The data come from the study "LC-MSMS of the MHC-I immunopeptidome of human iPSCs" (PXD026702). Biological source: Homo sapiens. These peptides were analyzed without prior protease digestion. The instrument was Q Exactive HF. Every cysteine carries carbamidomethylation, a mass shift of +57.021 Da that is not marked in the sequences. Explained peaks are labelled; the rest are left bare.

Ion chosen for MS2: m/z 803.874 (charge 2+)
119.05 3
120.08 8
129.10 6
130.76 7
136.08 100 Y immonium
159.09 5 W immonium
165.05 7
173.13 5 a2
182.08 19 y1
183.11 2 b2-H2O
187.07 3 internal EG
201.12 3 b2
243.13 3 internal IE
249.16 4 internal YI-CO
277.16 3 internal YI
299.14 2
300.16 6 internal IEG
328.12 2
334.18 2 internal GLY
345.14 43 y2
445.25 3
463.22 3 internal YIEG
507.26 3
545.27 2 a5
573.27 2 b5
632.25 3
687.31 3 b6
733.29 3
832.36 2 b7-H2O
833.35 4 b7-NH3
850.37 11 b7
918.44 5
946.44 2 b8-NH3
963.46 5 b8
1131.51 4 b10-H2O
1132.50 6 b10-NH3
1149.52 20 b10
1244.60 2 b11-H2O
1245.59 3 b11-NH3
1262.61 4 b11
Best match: VTEGWNYIEGLYY (near certain, 99%)
Modified residues: none | Molecular formula: C77H103N15O23 | Calculated mass: 1605.7351 Da | Explained intensity: 83% | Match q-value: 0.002 | Protein match: Potassium channel subfamily K member 5 (KCNK5, O95279) | Organism: Homo sapiens | Residues whose order the peaks leave open: V1-T2, E3-W5, E9-G10